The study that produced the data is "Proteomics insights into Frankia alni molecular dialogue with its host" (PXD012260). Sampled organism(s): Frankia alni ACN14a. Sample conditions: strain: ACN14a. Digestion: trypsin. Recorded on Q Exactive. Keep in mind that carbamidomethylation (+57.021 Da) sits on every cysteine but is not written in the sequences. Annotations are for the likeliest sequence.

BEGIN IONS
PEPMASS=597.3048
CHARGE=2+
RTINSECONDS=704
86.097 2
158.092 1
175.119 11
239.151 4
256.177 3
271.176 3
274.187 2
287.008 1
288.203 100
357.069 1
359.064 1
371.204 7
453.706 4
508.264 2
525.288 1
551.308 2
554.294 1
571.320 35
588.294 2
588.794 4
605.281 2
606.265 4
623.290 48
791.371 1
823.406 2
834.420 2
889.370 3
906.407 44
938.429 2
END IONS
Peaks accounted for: 175.12 y1+, 288.20 y2+, 571.32 y5+, 823.41 y7+, 938.43 y8+, 256.18 b2+, 371.20 b3+, 508.26 b4+, 623.29 b5+, 906.41 b8+, 453.71 b8++, 158.09 y1-NH3+, 271.18 y2-NH3+, 554.29 y5-NH3+, 239.15 b2-NH3+, 605.28 b5-H2O+, 606.27 b5-NH3+, 588.29 parent-H2O++, 588.79 parent-NH3++, 86.10 immonium L/I
Suggested sequence: VRDHDPADIR
Match confidence: 99%
Close rivals: none in contention
Modified residues: none; Monoisotopic mass: 1192.5949 Da; Bond coverage: 6 of 9; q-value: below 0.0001; Protein: Thioredoxin (FRAAL5903, Q0RDE1)